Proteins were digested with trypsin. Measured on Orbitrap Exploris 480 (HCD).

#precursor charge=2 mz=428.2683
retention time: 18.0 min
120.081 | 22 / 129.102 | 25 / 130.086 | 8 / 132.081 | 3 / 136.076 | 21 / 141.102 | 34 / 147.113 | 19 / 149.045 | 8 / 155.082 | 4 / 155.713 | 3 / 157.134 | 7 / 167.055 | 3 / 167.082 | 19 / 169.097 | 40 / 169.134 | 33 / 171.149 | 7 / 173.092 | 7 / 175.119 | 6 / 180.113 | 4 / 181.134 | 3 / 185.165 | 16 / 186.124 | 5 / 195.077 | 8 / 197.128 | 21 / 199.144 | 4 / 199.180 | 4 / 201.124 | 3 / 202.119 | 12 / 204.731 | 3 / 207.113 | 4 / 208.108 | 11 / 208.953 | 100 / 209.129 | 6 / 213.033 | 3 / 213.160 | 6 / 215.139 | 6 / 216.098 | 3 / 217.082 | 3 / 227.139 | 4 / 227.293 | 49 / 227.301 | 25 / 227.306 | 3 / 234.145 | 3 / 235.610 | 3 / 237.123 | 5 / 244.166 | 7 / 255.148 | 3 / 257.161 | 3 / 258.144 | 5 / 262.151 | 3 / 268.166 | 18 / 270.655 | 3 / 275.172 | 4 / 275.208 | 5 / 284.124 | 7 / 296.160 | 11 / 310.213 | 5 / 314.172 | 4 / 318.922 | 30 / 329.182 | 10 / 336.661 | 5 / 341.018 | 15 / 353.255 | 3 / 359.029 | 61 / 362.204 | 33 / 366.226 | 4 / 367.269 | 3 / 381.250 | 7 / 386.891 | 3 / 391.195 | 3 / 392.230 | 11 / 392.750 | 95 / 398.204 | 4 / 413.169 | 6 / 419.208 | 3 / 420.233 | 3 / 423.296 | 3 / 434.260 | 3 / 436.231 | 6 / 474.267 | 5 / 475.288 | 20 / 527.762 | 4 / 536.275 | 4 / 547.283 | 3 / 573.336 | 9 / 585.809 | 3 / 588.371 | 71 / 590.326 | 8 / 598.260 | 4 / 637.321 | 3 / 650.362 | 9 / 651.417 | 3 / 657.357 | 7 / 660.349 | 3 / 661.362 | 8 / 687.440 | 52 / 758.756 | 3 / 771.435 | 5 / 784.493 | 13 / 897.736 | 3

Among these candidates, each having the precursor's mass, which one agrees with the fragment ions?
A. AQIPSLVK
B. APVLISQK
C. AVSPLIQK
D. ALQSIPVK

APVLISQK, labeled B. The matched b and y ions number 3 for A, 11 for B, 5 for C and 3 for D.

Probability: 0.99
Peaks accounted for: 392.750 is y7(2+); 588.371 is y5; 687.440 is y6; 169.097 is b2; 141.102 is a2; 362.204 is y3; 129.102 is y1-18; 475.288 is y4; 147.113 is y1; 268.166 is b3; 784.493 is y7; 329.182 is ISQ internal; 130.086 is y1-17; 381.250 is b4; 310.213 is PVL internal; 258.144 is y2-17; 275.172 is y2; 423.296 is PVLI internal; 257.161 is y2-18; 353.255 is a4